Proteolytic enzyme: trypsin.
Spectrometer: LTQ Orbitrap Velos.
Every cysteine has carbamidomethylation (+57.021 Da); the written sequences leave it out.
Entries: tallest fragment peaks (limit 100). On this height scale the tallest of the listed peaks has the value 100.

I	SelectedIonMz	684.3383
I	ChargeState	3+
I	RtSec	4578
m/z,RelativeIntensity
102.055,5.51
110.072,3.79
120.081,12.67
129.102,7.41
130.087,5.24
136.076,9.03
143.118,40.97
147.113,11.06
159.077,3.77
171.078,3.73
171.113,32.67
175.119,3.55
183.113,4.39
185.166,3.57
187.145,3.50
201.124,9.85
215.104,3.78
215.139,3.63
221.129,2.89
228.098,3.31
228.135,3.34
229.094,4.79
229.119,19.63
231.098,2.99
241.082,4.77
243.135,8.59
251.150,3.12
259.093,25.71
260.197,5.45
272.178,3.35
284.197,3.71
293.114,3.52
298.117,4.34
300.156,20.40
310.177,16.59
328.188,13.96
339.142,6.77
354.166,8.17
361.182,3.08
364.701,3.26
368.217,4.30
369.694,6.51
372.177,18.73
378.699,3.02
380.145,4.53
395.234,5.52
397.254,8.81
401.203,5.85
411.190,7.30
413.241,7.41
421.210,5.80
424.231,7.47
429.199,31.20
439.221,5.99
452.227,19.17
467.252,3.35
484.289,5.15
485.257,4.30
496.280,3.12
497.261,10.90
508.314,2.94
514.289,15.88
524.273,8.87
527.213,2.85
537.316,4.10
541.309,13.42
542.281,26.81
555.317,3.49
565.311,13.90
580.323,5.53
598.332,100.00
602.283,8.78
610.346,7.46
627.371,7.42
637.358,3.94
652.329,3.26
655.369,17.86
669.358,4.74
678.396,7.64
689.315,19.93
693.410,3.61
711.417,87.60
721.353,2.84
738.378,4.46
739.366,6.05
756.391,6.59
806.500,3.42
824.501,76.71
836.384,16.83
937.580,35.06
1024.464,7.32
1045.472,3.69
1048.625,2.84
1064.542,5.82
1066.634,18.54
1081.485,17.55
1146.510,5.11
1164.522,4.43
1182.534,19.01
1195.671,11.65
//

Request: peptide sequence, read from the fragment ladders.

The 3+ precursor at m/z 684.3383 corresponds to a neutral mass of 2049.993 Da.

y ions read from the C-terminal end; the starting point is water plus a proton (19.018):
y1 147.113: +128.095 = K
y2 310.177: +163.064 = Y
y3 439.221: +129.044 = E
y4 602.283: +163.062 = Y
y5 689.315: +87.032 = S
y6 836.384: +147.069 = F
y8 1024.464: +188.080 = a gap consistent with G + M, or S + T
y9 1081.485: +57.021 = G
y10 1182.534: +101.049 = T
Subtracting the last y ion from MH+: 868.47 = an unassigned stretch

The b-ion series, read from the N-terminus, with a start of 1.007 (one proton):
b2 229.119: +228.112 = a gap consistent with D + L/I, or E + V, or M + P
b3 328.188: +99.069 = V
b5 555.317: +227.129 = a gap consistent with A + R, or L/I + N, or Q + V
b6 669.358: +114.041 = N
b7 756.391: +87.033 = S

From b 756.391, y 1182.534 and the neutral mass: 113.08 = L/I

Combined: [228.112]V[227.129]NSLTG[188.080]FSYEYK. These steps give only the mass of each gap. Mass does not tell L from I, so L stands for either.

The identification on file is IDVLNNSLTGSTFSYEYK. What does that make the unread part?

228.112: ID, 228.111 by calculation
227.129: LN, 227.127 by calculation
188.080: ST, 188.080 by calculation
Peptide mass: 2049.990 Da (calculated).

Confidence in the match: 99%
Fragment matches: immonium E = 102.055 | immonium F = 120.081 | y1-18 = 129.102 | y1-17 = 130.087 | immonium Y = 136.076 | y1 = 147.113 | a2 = 201.124 | b2 = 229.119 | y2 = 310.177 | b3 = 328.188 | int. SYE = 380.145 | y3-18 = 421.210 | y3 = 439.221 | int. FSYE = 527.213 | b5 = 555.317 | y4 = 602.283 | b6-17 = 652.329 | b6 = 669.358 | y5 = 689.315 | b7-18 = 738.378 | b7-17 = 739.366 | b7 = 756.391 | y6 = 836.384 | y8 = 1024.464 | y9 = 1081.485 | y10-18 = 1164.522 | y10 = 1182.534
Likely also present: GLEELLIGGSHLK, charge 2, m/z 683.39; its peaks: b2 = 171.113 | y2 = 260.197 | b3 = 300.156 | y3 = 397.254 | b4 = 429.199 | y4 = 484.289 | y5 = 541.309 | b5 = 542.281 | y6 = 598.332 | b6 = 655.369 | y7 = 711.417 | y8 = 824.501 | y9 = 937.580 | y10 = 1066.634 | y11 = 1195.671